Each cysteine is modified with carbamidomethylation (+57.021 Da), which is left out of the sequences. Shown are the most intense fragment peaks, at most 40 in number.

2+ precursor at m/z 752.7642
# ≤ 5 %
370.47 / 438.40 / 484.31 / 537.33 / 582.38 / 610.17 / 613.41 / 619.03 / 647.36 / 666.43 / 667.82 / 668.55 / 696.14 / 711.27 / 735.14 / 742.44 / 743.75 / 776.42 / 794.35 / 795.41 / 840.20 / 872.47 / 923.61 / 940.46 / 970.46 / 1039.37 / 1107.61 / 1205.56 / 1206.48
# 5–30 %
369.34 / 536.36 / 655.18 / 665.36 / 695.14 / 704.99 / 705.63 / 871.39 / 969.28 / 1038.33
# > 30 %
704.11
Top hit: GIES[Phospho]DEEES[Phospho]PPR, 99%
Modified residues: phosphorylation on S4 and phosphorylation on S9; Formula: C54H87N15O31P2; Theoretical neutral mass: 1503.5168 Da; Share of listed intensity explained: 74%; From protein: Protein LEO1 homolog (VIP4, Q9FNQ0); Protein positions: 597-608; Measured neutral mass: 1503.514 Da; Order taken from the database: G1-I2, E3-D5, S9-R12
Peak identities: 536.36 -> y4, 665.36 -> y5 +E, 794.35 -> y6 +E, 923.61 -> y7 +E, 667.82 -> y10^2+ +ES[Phospho]D, 711.27 -> b6, 969.28 -> b8 +EE, 438.40 -> y4-98, 647.36 -> y5-18, 776.42 -> y6-18, 940.46 -> y8-98, 1107.61 -> y9-98, 619.03 -> y10-98^2+, 484.31 -> b5-98, 613.41 -> b6-98, 742.44 -> b7-98, 871.39 -> b8-98, 369.34 -> y3 or b4-98, 1038.33 -> y8 or b9-98, 704.11 -> precursor-98^2+, 743.75 -> precursor-18^2+, 537.33 -> y4 isotope, 666.43 -> y5 isotope, 795.41 -> y6 isotope, 872.47 -> b8-98 isotope, 970.46 -> b8 isotope

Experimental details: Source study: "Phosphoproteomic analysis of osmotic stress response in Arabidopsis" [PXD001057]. The sample under study is from Arabidopsis thaliana. Experimental condition: strain: Columbia-0; genotype: wild type; time: 10 d growth, 5 min treatment; medium: modified Murashige and Skoog liquid medium with 1% sucrose; extract: soluble fraction, phosphopeptides enriched by TiO2; fraction: SCX fraction 3. Instrument of acquisition: LTQ Orbitrap. MS2 resolution: low (0.5 m/z tolerance).